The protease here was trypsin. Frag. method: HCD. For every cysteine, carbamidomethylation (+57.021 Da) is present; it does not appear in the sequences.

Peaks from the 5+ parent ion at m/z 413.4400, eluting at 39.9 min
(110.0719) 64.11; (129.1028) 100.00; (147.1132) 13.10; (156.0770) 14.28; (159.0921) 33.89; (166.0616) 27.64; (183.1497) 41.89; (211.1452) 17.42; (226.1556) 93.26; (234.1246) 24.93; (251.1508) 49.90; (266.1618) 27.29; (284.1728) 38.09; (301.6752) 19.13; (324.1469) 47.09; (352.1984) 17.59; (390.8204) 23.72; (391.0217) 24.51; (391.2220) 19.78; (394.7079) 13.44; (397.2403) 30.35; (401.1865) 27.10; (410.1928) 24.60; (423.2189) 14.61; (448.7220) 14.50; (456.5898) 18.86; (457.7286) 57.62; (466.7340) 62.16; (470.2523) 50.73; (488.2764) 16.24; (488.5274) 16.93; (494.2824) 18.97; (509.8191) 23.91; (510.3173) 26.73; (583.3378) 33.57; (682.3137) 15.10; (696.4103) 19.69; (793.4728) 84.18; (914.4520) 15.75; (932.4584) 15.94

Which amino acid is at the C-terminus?
It is lysine (K).

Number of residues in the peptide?
Residue count: 18.

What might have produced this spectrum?
IHTIHAN(deam)GSLPKPILWHK - very strong

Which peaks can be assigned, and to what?
110.07 = Imm-H | 129.10 = y1-H2O | 147.11 = y1 | 159.09 = Imm-W | 183.15 = LP-CO internal | 211.15 = LP internal | 226.16 = PK internal | 251.15 = b2 | 266.16 = y2-H2O | 284.17 = y2 | 301.68 = b5++ | 324.15 = WH internal | 352.20 = b3 | 390.82 = y17^5 | 391.02 = y17^5 13C | 391.22 = y17^5 13C2 | 394.71 = b7++ | 397.24 = y6++ | 423.22 = b8++ | 456.59 = b13+++ | 457.73 = b9-H2O++ | 466.73 = b9++ | 470.25 = y3 | 494.28 = b14+++ | 509.82 = y8++ | 510.32 = y8++ 13C | 583.34 = y4 | 793.47 = y6 | 914.45 = b9-H2O | 932.46 = b9